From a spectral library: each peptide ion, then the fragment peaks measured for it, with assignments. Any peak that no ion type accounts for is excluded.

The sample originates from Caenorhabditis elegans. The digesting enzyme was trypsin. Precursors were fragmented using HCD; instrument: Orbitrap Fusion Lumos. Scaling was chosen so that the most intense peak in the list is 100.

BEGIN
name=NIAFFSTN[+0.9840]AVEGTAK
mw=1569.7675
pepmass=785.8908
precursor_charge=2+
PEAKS
    1343.651 / 54% (y13)
    1325.630 / 10% (y13-18)
    1272.612 / 46% (y12)
    1125.546 / 79% (y11)
    1107.534 / 14% (y11-18)
    978.477 / 71% (y10)
    891.449 / 40% (y9)
    790.398 / 49% (y8)
    675.369 / 50% (y7)
    604.334 / 21% (y6)
    505.265 / 25% (y5)
    446.240 / 13% (b4)
    376.221 / 24% (y4)
    299.173 / 77% (b3)
    282.147 / 8% (b3-17)
    228.135 / 100% (b2)
    219.113 / 9% (internal AF)
    200.140 / 96% (a2)
    191.118 / 12% (internal AF-28)
    129.102 / 10% (y1-18)
    120.081 / 19% (F immonium)
END
Confidence: 0.99